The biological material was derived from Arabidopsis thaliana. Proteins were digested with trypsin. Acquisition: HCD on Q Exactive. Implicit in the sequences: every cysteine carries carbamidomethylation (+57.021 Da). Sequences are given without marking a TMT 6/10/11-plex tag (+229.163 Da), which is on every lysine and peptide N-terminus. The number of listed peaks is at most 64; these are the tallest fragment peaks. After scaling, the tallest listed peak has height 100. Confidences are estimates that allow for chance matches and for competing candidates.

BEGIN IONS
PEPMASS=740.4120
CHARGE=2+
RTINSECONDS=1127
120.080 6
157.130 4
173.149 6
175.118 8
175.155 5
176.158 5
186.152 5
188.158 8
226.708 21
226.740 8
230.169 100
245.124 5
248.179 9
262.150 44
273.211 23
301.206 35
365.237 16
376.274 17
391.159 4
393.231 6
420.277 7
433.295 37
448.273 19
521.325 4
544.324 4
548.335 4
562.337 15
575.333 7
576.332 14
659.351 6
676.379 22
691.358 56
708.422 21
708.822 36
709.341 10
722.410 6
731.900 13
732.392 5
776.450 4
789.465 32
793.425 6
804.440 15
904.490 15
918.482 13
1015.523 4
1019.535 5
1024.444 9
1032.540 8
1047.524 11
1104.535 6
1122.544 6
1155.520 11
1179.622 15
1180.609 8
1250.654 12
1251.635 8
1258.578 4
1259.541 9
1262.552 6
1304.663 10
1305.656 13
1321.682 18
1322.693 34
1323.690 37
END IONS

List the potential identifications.
AFQDLNEGK - 99%

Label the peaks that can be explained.
- 230.17: cleaved tag
- 691.36: b4
- 433.30: y2
- 301.21: b1
- 789.47: y5
- 273.21: a1
- 676.38: y4
- 448.27: b2
- 376.27: y1
- 1179.62: y8
- 904.49: y6
- 562.34: y3
- 804.44: b5
- 576.33: b3
- 731.90: precursor-NH3^2
- 918.48: b6
- 1047.52: b7
- 1180.61: y8 13C
- 1032.54: y7
- 420.28: a2
- 120.08: imm. F
- 659.35: y4-NH3
- 732.39: precursor-NH3^2 13C
- 1019.54: a7
- 1015.52: y7-NH3
- 548.34: a3
- 544.32: y3-H2O
- 776.45: a5
- 391.16: internal FQD

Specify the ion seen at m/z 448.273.
The signal at m/z 448.273 is annotated b2: the first 2 residues (AF), charge 1+.

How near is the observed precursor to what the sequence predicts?
Calc. m/z 740.4140, error -2.7 ppm.

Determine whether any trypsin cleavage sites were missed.
No site was missed.

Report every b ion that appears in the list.
b1, b2, b3, b4, b5, b6 and b7.